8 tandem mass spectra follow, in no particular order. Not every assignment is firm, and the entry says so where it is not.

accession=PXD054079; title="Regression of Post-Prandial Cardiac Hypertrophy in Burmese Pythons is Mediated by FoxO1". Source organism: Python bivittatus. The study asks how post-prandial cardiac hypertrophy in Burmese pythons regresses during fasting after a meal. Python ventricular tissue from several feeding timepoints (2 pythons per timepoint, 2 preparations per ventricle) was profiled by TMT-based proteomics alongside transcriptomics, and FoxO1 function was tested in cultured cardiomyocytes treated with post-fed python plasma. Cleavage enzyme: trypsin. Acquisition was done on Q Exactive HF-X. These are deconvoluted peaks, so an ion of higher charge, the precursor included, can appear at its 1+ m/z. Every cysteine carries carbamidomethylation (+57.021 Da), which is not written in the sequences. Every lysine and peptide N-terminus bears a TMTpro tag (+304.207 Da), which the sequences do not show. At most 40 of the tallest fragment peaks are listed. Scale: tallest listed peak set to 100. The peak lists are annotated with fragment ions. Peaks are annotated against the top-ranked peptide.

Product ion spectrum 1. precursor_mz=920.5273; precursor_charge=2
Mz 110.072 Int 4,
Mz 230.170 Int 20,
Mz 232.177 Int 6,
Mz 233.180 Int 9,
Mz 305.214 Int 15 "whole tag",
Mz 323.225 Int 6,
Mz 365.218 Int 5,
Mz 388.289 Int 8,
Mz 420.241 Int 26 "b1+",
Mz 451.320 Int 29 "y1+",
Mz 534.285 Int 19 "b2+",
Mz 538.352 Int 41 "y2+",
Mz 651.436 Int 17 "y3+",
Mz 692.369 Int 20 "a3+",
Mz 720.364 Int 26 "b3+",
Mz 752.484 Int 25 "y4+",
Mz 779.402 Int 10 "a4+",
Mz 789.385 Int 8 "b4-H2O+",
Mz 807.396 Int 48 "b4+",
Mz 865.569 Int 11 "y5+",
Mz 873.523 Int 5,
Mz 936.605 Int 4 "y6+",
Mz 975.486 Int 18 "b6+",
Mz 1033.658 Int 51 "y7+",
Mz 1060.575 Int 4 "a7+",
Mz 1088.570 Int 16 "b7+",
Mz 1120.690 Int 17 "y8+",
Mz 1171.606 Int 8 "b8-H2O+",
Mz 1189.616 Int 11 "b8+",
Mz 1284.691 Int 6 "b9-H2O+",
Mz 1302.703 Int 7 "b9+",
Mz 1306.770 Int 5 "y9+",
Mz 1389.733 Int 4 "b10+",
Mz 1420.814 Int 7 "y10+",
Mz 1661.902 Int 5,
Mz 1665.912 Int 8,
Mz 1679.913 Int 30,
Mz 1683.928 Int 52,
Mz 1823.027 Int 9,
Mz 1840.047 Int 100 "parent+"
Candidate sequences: {"DNWSPALTISK": "almost certain, 99%"}

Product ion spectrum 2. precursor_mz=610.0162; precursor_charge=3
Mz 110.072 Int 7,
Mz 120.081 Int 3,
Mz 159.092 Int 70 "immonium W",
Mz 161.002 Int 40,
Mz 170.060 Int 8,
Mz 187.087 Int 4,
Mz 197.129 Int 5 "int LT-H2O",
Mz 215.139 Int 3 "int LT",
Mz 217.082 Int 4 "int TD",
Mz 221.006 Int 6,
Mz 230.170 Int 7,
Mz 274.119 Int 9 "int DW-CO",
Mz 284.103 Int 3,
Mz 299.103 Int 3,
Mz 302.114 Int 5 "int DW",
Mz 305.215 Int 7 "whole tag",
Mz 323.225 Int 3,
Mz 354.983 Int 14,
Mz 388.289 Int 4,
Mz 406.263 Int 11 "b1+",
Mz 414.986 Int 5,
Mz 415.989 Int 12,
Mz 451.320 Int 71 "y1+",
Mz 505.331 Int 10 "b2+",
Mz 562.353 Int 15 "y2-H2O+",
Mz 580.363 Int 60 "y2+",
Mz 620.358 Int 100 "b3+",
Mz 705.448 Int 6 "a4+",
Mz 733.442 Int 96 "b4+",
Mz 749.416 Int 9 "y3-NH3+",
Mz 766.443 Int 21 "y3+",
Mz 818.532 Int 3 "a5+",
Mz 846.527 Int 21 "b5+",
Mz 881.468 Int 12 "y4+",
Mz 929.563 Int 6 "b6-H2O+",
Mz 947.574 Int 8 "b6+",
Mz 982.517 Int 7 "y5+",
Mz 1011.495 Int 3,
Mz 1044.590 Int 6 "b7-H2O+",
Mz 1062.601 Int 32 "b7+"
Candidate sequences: {"TVDLLTDWEK": "almost certain, 99%"}

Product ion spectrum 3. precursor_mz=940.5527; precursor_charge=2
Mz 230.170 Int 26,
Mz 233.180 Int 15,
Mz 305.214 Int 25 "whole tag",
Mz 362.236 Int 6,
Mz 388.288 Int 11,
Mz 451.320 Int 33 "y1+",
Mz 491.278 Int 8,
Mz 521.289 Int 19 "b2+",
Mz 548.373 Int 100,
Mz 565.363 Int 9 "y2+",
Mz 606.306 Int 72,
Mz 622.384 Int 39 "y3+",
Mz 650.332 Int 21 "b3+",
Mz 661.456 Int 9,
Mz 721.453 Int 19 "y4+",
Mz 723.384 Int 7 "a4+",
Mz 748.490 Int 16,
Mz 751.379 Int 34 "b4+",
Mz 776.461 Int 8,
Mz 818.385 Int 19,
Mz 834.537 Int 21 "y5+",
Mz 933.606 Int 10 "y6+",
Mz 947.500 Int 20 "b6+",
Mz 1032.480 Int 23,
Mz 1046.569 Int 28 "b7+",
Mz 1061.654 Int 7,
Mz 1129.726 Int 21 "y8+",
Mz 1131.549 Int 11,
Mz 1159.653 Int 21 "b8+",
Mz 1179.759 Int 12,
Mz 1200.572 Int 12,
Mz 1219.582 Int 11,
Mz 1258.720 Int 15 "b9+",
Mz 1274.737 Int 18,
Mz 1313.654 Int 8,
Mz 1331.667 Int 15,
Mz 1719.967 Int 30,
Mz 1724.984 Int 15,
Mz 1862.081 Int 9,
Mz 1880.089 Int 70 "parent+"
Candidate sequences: {"TDETPVVLVGNK": "almost certain, 99%"}

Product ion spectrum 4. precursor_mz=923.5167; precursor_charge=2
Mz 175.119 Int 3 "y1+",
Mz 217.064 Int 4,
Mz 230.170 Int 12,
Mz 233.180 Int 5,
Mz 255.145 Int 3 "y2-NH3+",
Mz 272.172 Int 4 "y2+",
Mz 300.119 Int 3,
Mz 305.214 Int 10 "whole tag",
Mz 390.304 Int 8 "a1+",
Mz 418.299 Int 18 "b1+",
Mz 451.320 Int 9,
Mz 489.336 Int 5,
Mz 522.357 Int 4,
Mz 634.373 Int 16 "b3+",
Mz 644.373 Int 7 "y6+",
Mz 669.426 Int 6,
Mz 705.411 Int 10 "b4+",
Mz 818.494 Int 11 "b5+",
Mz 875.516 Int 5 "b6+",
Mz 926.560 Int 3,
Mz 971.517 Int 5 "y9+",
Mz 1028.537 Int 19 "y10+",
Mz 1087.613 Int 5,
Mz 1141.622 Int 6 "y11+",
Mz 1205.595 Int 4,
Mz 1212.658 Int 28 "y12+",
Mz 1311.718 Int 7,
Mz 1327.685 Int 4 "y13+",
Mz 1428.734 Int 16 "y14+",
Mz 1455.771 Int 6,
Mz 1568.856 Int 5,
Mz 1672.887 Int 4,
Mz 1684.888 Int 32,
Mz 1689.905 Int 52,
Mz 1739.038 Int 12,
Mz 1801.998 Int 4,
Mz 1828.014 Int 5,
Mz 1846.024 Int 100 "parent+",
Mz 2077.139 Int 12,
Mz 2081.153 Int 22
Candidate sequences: {"ITDAIGPTETSIAPR": "almost certain, 99%"}

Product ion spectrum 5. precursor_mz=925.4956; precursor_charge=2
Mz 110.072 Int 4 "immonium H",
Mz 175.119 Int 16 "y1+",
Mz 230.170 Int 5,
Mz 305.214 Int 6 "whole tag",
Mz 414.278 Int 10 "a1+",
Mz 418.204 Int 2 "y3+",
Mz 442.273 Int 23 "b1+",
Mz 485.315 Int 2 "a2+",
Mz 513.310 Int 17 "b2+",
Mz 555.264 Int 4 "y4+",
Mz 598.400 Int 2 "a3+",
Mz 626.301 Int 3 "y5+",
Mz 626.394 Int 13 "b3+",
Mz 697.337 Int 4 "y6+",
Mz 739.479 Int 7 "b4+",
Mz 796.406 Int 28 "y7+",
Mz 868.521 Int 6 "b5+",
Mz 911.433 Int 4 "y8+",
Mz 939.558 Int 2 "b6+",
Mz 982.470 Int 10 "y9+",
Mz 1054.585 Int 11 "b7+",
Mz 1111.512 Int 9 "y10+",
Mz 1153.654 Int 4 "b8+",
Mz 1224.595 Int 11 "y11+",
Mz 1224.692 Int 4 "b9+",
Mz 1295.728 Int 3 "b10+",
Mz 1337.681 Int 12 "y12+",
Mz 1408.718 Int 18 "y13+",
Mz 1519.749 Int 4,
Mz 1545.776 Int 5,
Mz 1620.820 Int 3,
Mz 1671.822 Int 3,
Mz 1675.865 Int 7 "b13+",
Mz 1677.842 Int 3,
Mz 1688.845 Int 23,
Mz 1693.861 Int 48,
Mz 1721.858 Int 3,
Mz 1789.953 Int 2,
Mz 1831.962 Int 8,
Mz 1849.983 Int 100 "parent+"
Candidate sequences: {"HALLEADVAAHQDR": "almost certain, 99%"}

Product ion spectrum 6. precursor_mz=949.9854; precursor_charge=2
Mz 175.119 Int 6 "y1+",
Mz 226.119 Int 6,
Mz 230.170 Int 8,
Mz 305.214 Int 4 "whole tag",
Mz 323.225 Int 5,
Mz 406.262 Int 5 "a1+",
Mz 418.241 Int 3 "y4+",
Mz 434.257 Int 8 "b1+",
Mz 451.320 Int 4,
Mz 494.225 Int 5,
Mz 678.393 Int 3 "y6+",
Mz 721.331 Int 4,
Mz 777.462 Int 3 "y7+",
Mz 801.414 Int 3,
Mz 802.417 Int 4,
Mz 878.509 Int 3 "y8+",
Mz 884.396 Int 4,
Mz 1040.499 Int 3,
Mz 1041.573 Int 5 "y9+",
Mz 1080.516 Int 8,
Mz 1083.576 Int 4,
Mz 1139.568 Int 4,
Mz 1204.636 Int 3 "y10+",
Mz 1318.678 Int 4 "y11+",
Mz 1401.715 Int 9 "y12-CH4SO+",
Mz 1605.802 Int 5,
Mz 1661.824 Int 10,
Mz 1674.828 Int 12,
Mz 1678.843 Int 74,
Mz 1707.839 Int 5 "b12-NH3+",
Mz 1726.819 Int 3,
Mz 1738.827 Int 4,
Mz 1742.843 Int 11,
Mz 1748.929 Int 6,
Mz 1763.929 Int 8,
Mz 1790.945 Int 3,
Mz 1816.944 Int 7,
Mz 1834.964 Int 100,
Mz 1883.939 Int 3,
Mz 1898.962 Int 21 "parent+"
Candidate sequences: {"EM(ox)NYYTVLFGVSR": "highly likely, 90%"}

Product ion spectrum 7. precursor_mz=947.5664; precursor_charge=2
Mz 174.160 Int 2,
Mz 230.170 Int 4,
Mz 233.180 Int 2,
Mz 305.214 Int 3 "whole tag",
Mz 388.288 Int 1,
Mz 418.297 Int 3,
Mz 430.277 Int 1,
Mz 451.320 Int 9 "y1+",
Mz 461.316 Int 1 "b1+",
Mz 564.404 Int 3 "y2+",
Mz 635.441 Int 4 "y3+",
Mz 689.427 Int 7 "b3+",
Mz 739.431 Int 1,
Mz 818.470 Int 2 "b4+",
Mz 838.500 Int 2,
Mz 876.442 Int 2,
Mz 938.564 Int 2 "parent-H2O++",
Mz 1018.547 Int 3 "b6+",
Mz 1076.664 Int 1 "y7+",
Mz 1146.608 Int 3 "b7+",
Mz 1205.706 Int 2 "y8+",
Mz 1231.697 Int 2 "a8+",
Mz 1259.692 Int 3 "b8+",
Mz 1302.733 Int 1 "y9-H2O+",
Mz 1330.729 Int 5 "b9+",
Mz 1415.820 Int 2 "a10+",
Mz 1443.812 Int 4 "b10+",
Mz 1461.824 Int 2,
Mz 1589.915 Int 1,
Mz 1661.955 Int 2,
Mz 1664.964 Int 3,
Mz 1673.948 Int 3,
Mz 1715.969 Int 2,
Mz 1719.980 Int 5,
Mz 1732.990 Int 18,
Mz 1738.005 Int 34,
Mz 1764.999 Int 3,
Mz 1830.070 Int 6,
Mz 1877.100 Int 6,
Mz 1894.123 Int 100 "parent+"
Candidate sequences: {"RLDEAEQIALK": "about even, 50%", "RLDEAEQLALK": "about even, 50%"}
Leucine and isoleucine cannot be told apart here.

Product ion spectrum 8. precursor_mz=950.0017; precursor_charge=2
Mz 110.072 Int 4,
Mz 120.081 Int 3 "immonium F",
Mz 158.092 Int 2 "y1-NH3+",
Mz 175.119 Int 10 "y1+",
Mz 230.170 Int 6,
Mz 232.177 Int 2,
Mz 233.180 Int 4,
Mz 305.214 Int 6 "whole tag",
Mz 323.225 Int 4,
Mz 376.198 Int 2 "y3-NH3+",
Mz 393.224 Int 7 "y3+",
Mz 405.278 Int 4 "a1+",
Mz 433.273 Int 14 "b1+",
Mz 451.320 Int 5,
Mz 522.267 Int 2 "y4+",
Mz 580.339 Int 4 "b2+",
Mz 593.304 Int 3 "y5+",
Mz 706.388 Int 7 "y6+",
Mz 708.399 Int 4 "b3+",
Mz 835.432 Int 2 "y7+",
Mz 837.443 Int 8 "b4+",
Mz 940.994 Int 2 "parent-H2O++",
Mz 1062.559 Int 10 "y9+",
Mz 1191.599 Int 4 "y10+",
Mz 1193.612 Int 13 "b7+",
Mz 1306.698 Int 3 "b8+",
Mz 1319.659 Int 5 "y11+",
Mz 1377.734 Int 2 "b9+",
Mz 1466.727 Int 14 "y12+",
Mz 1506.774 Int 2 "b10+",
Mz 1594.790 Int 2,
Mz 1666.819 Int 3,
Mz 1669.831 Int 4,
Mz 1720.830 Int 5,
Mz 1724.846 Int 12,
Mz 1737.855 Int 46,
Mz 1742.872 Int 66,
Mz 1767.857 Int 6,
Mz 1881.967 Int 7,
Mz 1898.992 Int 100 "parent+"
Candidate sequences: {"QFQELNELAEFAR": "almost certain, 99%"}